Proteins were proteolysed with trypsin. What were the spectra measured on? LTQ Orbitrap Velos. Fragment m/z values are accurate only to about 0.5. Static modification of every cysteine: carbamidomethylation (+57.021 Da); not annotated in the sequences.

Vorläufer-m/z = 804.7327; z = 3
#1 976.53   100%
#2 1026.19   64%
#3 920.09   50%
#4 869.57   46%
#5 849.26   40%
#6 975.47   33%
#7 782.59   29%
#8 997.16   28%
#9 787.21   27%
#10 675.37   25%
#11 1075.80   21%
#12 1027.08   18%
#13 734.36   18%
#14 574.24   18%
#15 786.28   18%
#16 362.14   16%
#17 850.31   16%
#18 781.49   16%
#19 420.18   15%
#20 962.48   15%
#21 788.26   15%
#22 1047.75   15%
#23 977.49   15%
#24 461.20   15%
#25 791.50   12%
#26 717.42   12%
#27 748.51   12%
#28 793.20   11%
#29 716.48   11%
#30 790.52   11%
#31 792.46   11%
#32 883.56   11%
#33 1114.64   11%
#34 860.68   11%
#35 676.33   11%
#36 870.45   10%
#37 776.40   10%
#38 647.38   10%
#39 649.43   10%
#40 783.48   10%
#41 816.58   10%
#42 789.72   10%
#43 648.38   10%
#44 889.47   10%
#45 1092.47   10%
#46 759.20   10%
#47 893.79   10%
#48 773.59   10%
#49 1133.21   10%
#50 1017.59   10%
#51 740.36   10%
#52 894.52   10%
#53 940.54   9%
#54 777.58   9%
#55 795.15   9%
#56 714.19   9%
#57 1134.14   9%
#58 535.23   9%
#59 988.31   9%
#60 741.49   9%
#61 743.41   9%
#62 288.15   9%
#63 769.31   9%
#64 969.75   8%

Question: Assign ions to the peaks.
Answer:
  420.18 y4
  734.36 y7
  849.26 y8
  962.48 y9
  748.51 y13 2+
  869.57 y16 2+
  920.09 y17 2+
  976.53 y18 2+
  1026.19 y19 2+
  362.14 b3
  461.20 b4
  574.24 b5
  675.37 b6
  782.59 b14 2+
  883.56 b16 2+
  940.54 b17 2+
  997.16 b18 2+
  1047.75 b19 2+
  889.47 a9
  647.38 y6 or a6
  676.33 b6 isotope
  850.31 y8 isotope

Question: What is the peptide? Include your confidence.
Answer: DFVVLTGNAYLEQLDSNITGDK [0.99]

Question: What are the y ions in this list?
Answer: y4, y7, y8, y9, y13, y16, y17, y18 and y19.